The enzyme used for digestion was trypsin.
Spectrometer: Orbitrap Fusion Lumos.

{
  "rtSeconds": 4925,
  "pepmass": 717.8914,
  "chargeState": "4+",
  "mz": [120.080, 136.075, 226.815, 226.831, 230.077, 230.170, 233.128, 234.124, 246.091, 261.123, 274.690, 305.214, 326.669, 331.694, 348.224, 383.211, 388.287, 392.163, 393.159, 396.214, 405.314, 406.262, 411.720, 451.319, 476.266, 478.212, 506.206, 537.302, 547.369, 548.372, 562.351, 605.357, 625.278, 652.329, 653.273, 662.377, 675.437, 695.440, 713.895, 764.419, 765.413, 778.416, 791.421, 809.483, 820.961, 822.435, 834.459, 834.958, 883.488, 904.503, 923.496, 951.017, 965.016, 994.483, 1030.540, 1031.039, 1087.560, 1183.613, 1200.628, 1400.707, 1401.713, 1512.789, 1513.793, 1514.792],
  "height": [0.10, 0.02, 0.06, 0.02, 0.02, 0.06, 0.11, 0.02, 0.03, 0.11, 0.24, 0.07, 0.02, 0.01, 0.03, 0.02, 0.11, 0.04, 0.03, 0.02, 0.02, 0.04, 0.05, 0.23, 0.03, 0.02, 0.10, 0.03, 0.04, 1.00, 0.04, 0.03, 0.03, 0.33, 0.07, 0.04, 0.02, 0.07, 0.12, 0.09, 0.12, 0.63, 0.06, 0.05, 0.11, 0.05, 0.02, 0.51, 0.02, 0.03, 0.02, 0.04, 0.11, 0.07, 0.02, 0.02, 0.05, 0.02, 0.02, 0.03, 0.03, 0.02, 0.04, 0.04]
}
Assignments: y1 = 451.319; y2 = 548.372; y2 2+ = 274.690; y3 = 695.440; y3 2+ = 348.224; y4 = 809.483; y7 = 1200.628; b1 = 406.262; b2 = 537.302; b3 = 652.329; b4 = 765.413; b5 = 822.435; b7 = 994.483; b8 2+ = 713.895; b9 2+ = 778.416; b10 2+ = 834.958; b11 2+ = 883.488; b12 2+ = 965.016; b13 2+ = 1030.540; b14 2+ = 1087.560; y5-NH3 = 923.496; y7-NH3 = 1183.613; int GGD = 230.077; int PY-CO = 233.128; int MN = 246.091; int PY = 261.123; int PYM = 392.163; int MNF = 393.159; int PYMN = 506.206; int K[TMTpro]E = 562.351; int GDK[TMTpro] = 605.357; int PYMNF = 653.273; int GGDK[TMTpro] = 662.377; int K[TMTpro]EL = 675.437; immonium F = 120.080; immonium Y = 136.075; tag ion = 305.214; b13 2+ isotope = 1031.039
First choice: [TMTpro]-TMDIGGDK[TMTpro]ELPYMNFPK[TMTpro]
Reliability: 0.99
Precursor mass error: -0.6 ppm | Matched intensity: 81% | Backbone bonds with an ion: 15 of 16 | Residues whose order the peaks leave open: G6-D7